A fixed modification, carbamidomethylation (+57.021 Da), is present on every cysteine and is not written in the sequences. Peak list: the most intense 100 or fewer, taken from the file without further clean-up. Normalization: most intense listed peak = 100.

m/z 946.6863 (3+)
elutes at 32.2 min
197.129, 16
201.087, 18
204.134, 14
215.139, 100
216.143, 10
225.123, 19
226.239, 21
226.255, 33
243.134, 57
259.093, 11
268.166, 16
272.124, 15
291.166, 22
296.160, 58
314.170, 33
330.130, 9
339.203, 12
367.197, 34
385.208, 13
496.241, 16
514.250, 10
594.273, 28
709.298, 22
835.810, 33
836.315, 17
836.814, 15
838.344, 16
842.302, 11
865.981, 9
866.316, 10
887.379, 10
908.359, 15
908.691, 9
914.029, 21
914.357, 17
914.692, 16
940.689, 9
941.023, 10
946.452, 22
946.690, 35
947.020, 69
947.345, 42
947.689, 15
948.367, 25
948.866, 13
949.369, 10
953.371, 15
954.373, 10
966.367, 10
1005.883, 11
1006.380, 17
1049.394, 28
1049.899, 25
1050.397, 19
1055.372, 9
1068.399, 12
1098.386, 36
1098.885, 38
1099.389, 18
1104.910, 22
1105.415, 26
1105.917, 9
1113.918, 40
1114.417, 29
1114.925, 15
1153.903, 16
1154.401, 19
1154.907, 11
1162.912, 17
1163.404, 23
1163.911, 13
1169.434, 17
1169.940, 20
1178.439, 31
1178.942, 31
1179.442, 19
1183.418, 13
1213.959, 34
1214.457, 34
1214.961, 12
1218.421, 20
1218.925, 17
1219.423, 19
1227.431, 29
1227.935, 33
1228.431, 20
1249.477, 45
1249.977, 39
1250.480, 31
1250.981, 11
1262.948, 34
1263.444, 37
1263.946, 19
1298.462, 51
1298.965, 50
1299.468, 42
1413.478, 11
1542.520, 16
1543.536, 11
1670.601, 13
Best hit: ELAAEESDGS(ph)VKEDDDDDEDSSESGK
ID confidence: 0.99
PTMs: phosphorylation on S10; Precursor error: -1.3 ppm; Matched intensity: 84%; Bonds covered: 17 of 25; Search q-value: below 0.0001; Neutral mass: 2837.037 Da; Order taken from the database: E1-L2, S7-V11, S21-E23, G25-K26
Fragment matches: 204.134 (y2), 291.166 (y3), 594.273 (y6), 709.298 (y7), 838.344 (y8), 953.371 (y9), 1068.399 (y10), 1183.418 (y11), 1298.462 (y12), 1413.478 (y13), 1542.520 (y14), 1670.601 (y15), 835.810 (y15++), 1098.386 (y20++), 1162.912 (y21++), 1227.431 (y22++), 1262.948 (y23++), 842.302 (y23+++), 865.981 (y24+++), 243.134 (b2), 314.170 (b3), 385.208 (b4), 514.250 (b5), 948.367 (y18-H3PO4++), 1005.883 (y19-H3PO4++), 1049.394 (y20-H3PO4++), 1113.918 (y21-H3PO4++), 1153.903 (y21-H2O++), 1178.439 (y22-H3PO4++), 1218.421 (y22-H2O++), 1213.959 (y23-H3PO4++), 1249.477 (y24-H3PO4++), 225.123 (b2-H2O), 296.160 (b3-H2O), 367.197 (b4-H2O), 496.241 (b5-H2O), 215.139 (a2), 914.029 (precursor-H3PO4+++), 940.689 (precursor-H2O+++), 946.690 (precursor+++), 201.087 (int(AE)), 259.093 (int(EE)), 272.124 (int(AAE)), 330.130 (int(AEE)), 216.143 (a2 iso1), 836.315 (y15++ iso1), 836.814 (y15++ iso2), 866.316 (y24+++ iso1), 914.357 (precursor-H3PO4+++ iso1), 914.692 (precursor-H3PO4+++ iso2), 941.023 (precursor-H2O+++ iso1), 947.020 (precursor+++ iso1), 948.866 (y18-H3PO4++ iso1), 949.369 (y18-H3PO4++ iso2), 954.373 (y9 iso1), 1006.380 (y19-H3PO4++ iso1), 1049.899 (y20-H3PO4++ iso1), 1050.397 (y20-H3PO4++ iso2), 1098.885 (y20++ iso1), 1099.389 (y20++ iso2), 1114.417 (y21-H3PO4++ iso1), 1114.925 (y21-H3PO4++ iso2), 1154.401 (y21-H2O++ iso1), 1154.907 (y21-H2O++ iso2), 1163.404 (y21++ iso1), 1163.911 (y21++ iso2), 1178.942 (y22-H3PO4++ iso1), 1179.442 (y22-H3PO4++ iso2), 1214.457 (y23-H3PO4++ iso1), 1214.961 (y23-H3PO4++ iso2), 1218.925 (y22-H2O++ iso1), 1219.423 (y22-H2O++ iso2), 1227.935 (y22++ iso1), 1228.431 (y22++ iso2), 1249.977 (y24-H3PO4++ iso1), 1250.480 (y24-H3PO4++ iso2), 1250.981 (y24-H3PO4++ iso3), 1263.444 (y23++ iso1), 1263.946 (y23++ iso2), 1299.468 (y12 iso1), 1543.536 (y14 iso1)

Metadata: Sample organism: Arabidopsis thaliana. Experimental condition: strain: Col-0; genotype: wild type; material: root; treatment: abscisic acid (ABA); dose: 50 µM; time: 0 min; extract: phosphopeptide enrichment (HAMMOC). Digest: trypsin. These are HCD spectra acquired on Q Exactive.